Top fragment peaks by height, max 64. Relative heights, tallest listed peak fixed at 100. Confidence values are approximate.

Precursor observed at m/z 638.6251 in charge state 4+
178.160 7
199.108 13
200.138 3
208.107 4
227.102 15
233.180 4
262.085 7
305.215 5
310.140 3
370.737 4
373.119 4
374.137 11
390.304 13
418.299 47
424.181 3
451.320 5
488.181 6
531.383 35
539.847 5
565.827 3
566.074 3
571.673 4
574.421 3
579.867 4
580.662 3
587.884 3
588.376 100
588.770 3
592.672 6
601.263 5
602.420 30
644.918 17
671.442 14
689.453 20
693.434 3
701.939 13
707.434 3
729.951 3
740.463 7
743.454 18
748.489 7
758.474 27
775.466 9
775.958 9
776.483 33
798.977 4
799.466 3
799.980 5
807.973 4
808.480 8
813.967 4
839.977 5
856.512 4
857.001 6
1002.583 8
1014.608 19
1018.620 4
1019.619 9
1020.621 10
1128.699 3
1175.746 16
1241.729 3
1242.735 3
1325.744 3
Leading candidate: (+304.21)-IIASSPEM(+15.99)NLPTVSALRK(+304.21)
Confidence: 0.99
Also possible: none
Mods: a TMTpro tag on the N-terminus, oxidation on M8 and a TMTpro tag on K18 | Explained intensity: 71% | Backbone bonds with an ion: 12 of 17 | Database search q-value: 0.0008 | Protein's organism: Homo sapiens | Measured neutral mass: 2550.471 Da | Order not shown by the fragments: T12-R17
Fragment assignments: 588.376: y8++ | 418.299: b1 | 531.383: b2 | 776.483: b5 | 602.420: b3 | 758.474: b5-H2O | 689.453: b4 | 644.918: y9++ | 1175.746: y8 | 227.102: internal PE | 671.442: b4-H2O | 701.939: y10++ | 390.304: a1 | 199.108: internal PT | 374.137: internal PEM(+15.99) | 1002.583: b7 | 262.085: internal M(+15.99)N | 748.489: a5 | 488.181: internal PEM(+15.99)N | 592.672: y13+++ | 305.215: intact tag | 839.977: y12++ | 451.320: y1 | 539.847: y7++ | 601.263: internal PEM(+15.99)NL | 579.867: y8-NH3++ | 574.421: a3

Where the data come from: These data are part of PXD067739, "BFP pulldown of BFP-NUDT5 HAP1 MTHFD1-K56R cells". Sample species: Homo sapiens. Protein cleavage by trypsin. Mass spectrometer Orbitrap Fusion Lumos, fragmentation HCD.